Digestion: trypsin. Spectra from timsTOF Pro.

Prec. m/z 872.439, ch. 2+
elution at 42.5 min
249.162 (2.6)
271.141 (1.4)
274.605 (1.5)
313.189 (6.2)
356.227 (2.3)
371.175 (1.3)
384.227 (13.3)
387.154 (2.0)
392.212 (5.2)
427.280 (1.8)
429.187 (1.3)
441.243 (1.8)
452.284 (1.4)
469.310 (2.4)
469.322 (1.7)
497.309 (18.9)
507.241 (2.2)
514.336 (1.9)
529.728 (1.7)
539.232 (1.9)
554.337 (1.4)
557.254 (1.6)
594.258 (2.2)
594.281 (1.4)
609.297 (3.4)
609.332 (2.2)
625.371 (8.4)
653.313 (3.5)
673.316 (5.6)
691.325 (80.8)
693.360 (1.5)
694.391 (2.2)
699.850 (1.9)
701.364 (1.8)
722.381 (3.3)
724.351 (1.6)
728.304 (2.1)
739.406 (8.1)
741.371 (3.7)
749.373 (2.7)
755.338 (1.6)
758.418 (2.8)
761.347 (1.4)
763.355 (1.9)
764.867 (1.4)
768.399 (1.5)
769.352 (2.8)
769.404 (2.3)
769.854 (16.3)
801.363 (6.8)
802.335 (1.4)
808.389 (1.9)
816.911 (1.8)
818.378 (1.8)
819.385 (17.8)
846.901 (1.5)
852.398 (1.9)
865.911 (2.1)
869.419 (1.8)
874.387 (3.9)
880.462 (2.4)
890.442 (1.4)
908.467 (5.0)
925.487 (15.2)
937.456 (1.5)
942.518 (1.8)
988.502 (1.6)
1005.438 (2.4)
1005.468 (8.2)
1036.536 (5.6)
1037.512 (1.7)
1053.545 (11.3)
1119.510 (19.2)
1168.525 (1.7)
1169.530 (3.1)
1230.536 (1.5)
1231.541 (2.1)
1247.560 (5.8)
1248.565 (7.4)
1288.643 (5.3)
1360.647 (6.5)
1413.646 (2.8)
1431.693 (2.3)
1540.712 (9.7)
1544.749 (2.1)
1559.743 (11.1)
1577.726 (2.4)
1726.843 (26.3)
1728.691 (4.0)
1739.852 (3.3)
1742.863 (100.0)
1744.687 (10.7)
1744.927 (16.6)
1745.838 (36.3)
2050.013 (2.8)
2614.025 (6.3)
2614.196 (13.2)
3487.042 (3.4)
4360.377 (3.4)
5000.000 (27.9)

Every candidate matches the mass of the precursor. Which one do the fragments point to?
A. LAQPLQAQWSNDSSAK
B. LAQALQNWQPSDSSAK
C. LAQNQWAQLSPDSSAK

B = LAQALQNWQPSDSSAK.

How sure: 0.99
Assigned peaks: y4 at 392.212; y5 +D at 507.241; y6 +S at 594.281; y7 +P at 691.325; y8 +Q at 819.385; y9 +W at 1005.468; y10 +N at 1119.510; y11 +Q at 1247.560; y12 +L at 1360.647; y13 +A at 1431.693; y14 +Q at 1559.743; b3 +LAQ at 313.189; b4 +A at 384.227; b5 +L at 497.309; b6 +Q at 625.371; b7 +N at 739.406; b8 +W at 925.487; b9 +Q at 1053.545; y7-H2O at 673.316; y8-H2O at 801.363; y11-NH3 at 1230.536; b7-NH3 at 722.381; b8-NH3 at 908.467; b9-NH3 at 1036.536; a4 at 356.227; int(AQA) at 271.141; int(PSDS) at 387.154; int(QNW) at 429.187; int(QALQ) at 441.243; y11-NH3 M+1 at 1231.541; y11 M+1 at 1248.565